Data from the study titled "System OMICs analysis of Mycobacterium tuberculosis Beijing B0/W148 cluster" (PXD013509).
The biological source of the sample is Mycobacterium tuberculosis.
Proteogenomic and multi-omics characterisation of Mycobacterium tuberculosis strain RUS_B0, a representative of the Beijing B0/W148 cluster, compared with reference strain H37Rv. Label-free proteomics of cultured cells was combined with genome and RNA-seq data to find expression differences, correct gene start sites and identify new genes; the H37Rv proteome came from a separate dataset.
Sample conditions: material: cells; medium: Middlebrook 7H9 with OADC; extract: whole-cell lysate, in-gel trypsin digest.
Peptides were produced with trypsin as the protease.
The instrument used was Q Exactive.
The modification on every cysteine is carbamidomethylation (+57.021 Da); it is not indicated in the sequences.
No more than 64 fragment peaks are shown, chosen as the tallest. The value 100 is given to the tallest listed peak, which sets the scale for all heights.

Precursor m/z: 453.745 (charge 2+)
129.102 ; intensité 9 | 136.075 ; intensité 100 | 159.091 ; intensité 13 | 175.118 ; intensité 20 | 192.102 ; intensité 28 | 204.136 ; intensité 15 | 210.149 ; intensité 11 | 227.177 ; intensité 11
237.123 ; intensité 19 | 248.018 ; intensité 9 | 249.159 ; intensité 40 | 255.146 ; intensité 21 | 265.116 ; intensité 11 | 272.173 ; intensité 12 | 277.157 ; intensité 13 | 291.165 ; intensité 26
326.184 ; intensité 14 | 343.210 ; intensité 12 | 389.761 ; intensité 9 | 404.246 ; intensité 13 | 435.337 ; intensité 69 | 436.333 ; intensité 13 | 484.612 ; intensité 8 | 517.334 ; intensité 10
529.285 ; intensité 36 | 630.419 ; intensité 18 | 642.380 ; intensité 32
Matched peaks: 136.08 imm. Y; 529.29 y(4); 642.38 y(5); 255.15 y(2)-NH3; 175.12 y(1); 237.12 a(2); 326.18 y(3)-NH3; 159.09 imm. W; 272.17 y(2); 343.21 y(3); 265.12 b(2)
Top hit: YTLWAPR
Estimated probability: 99%
Close rivals: nothing close
Mods: none
Elemental formula: C44H63N11O10
Explained intensity: 49%
Observed mass: 905.475 Da
Residues the ladder does not order: Y1-T2